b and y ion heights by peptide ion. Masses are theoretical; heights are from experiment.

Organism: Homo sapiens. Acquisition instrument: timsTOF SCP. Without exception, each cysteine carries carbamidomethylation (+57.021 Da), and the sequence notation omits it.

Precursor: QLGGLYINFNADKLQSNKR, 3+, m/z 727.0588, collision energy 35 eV
356.193, 91 b4;
417.257, 40 y3;
469.277, 58 b5;
494.780, 100 y8 2+;
504.289, 71 y4;
587.320, 71 y10 2+;
632.340, 29 b6;
632.347, 64 y5;
660.855, 68 y11 2+;
717.872, 58 b13 2+;
717.876, 75 y12 2+;
745.424, 48 b7;
745.432, 53 y6;
774.414, 97 b14 2+;
774.418, 72 y13 2+;
855.950, 56 y14 2+;
941.003, 42 y16 2+;
969.513, 81 y17 2+

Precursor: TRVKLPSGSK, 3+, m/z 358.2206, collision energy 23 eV
258.156, 18 b2;
291.166, 92 y3;
299.705, 20 b5 2+;
357.224, 75 b3;
378.198, 61 y4;
475.251, 64 y5;
485.319, 54 b4;
588.335, 44 y6;
598.404, 100 b5

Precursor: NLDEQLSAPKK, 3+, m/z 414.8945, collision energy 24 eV
372.261, 75 y3;
443.298, 50 y4;
472.204, 34 b4;
508.275, 81 y9 2+;
530.330, 100 y5;
564.817, 50 y10 2+;
643.414, 70 y6

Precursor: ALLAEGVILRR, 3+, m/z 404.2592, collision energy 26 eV
328.732, 25 y5 2+;
331.220, 21 y2;
357.243, 41 y6 2+;
421.764, 22 y7 2+;
444.304, 13 y3;
457.283, 100 y8 2+;
513.825, 100 y9 2+;
557.388, 19 y4;
570.367, 15 y10 2+;
656.457, 10 y5;
713.478, 18 y6;
842.521, 15 y7;
913.558, 2 y8

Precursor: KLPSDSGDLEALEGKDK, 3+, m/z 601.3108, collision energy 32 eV
242.186, 16 b2;
262.140, 12 y2;
343.179, 35 b7 2+;
345.195, 31 y6 2+;
380.714, 64 y7 2+;
390.235, 26 y3;
426.271, 4 b4;
445.235, 31 y8 2+;
447.256, 36 y4;
501.777, 15 y9 2+;
521.756, 18 b10 2+;
541.298, 13 b5;
559.290, 15 y10 2+;
576.299, 79 y5;
587.801, 23 y11 2+;
628.330, 22 b6;
631.317, 16 y12 2+;
688.831, 28 y13 2+;
689.383, 25 y6;
732.347, 26 y14 2+;
760.420, 25 y7;
780.873, 100 y15 2+;
800.378, 32 b8;
828.410, 25 b16 2+;
837.415, 28 y16 2+;
889.463, 14 y8;
913.463, 15 b9;
1042.505, 15 b10;
1113.542, 9 b11;
1117.573, 25 y10;
1174.595, 9 y11;
1261.627, 12 y12

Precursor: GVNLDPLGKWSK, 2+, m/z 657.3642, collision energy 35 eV
271.140, 91 b3;
384.224, 95 b4;
420.224, 82 y3;
499.251, 100 b5;
548.319, 83 y4;
605.341, 97 y5;
718.425, 100 y6;
815.477, 72 y7;
930.504, 71 y8;
1043.588, 96 y9;
1167.616, 91 b11

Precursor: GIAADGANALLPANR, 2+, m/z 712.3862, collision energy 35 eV
242.150, 56 b3;
313.187, 36 b4;
360.199, 45 y3;
428.214, 100 b5;
457.252, 53 y4;
556.273, 19 b7;
570.336, 43 y5;
670.315, 62 b8;
683.420, 32 y6;
741.353, 63 b9;
754.457, 46 y7;
854.437, 34 b10;
868.500, 45 y8;
939.537, 27 y9;
996.559, 39 y10;
1111.585, 48 y11;
1182.623, 45 y12